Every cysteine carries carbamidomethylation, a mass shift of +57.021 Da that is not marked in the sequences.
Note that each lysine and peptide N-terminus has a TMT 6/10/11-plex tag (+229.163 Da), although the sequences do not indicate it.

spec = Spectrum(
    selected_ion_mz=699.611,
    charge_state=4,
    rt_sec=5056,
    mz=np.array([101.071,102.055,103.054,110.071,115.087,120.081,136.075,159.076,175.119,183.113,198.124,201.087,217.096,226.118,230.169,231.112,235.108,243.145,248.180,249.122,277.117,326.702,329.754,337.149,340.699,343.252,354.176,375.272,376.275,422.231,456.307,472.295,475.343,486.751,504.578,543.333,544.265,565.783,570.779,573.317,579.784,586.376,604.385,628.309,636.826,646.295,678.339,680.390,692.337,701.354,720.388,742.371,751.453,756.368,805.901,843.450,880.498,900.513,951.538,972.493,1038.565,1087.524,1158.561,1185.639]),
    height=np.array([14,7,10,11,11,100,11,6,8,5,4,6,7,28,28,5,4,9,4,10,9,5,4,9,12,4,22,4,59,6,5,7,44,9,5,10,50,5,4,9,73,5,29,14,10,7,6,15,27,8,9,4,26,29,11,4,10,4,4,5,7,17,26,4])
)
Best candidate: IEAHYEDAPQQVFSAEFEVK - very strong
Modifications: only the fixed ones | Chemical formula: C122[13C]8H193N27[15N]2O39 | Theoretical neutral mass: 2794.4220 Da | Intensity explained: 84% | Cleavages seen: 19 of 19 | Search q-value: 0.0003 | Observed mass: 2794.415 Da
Ions assigned:
101.071: immonium Q
102.055: immonium E
110.071: immonium H
120.081: immonium F
136.075: immonium Y
159.076: internal SA
198.124: internal PQ-CO
201.087: internal EA
217.096: internal FS-H2O
226.118: internal PQ
230.169: tag ion
235.108: internal FS
249.122: internal EF-CO
277.117: internal EF
340.699: b4(2+)
343.252: b1
354.176: internal PQQ
376.275: y1
422.231: b5(2+)
472.295: b2
475.343: y2
486.751: b6(2+)
543.333: b3
544.265: b7(2+)
570.779: b8-H2O(2+)
579.784: b8(2+)
586.376: y3-H2O
604.385: y3
628.309: b9(2+)
680.390: b4
692.337: b10(2+)
751.453: y4
756.368: b11(2+)
805.901: b12(2+)
843.450: b5
880.498: y5
951.538: y6
972.493: b6
1038.565: y7
1087.524: b7
1158.561: b8
1185.639: y8

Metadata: This one is from Felis catus. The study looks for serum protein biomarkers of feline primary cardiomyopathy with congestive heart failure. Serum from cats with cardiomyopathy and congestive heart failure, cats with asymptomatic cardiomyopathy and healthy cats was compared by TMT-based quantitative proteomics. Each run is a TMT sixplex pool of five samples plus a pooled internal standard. The sample: material: serum. Digestion protease: trypsin. Run on Q Exactive.